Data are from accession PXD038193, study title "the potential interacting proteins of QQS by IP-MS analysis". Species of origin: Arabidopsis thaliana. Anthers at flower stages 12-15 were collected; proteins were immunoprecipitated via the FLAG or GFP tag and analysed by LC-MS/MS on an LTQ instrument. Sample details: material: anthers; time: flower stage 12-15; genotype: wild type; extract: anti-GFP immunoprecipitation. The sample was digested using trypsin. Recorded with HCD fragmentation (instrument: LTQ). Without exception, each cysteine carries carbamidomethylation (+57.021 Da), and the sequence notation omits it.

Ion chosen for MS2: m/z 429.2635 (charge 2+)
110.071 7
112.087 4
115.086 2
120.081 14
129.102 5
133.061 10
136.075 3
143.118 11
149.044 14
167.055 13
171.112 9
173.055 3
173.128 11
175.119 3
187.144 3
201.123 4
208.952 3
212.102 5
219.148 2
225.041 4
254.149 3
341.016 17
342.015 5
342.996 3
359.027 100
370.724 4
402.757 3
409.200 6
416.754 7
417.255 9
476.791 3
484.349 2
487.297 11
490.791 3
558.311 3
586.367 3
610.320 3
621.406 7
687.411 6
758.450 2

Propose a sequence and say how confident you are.
1. VATVQAIR (very strong)

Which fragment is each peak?
R-17 immonium 112.09 | a2 143.12 | b2 171.11 | y1 175.12 | b3-18 254.15 | y7-18(2+) 370.72 | y4 487.30 | y5 586.37 | y6 687.41 | y7 758.45

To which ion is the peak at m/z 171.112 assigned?
Identity of m/z 171.112: b2 - the first 2 residues (VA), charge 1+.

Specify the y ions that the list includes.
y1, y4, y5, y6 and y7.